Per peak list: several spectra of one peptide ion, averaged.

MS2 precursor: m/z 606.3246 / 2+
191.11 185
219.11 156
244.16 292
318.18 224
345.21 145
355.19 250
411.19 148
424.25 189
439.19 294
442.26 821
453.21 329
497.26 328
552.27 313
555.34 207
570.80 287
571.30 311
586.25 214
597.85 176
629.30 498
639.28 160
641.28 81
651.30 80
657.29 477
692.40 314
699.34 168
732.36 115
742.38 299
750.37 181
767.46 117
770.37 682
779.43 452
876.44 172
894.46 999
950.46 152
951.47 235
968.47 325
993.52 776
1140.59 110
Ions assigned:
y2 +PK: 244.16
y3 +T: 345.21
y4 +P: 442.26
y5 +I: 555.34
y6 +H: 692.40
y7 +S: 779.43
y8 +D: 894.46
y9 +V: 993.52
y9++: 497.26
y10 +F: 1140.59
y10++: 570.80
b2 +AF: 219.11
b3 +V: 318.18
b6 +DSH: 657.29
b7 +I: 770.37
b9 +PT: 968.47
y4-H2O: 424.25
y8-H2O: 876.44
b6-H2O: 639.28
b9-H2O: 950.46
a2: 191.11
a6: 629.30
a7: 742.38
int. VDSH: 439.19
int. DSHI: 453.21
y10++ isotope: 571.30
ID: AFVDSHIPTPK (almost certain, 99%)
PTMs: none
Chemical formula: C56H86N14O16
Bonds covered: 9 of 10
Order not fixed by the main ion series: P10-K11

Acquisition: The sample was prepared from Zea mays. Peptide fragmentation: CID.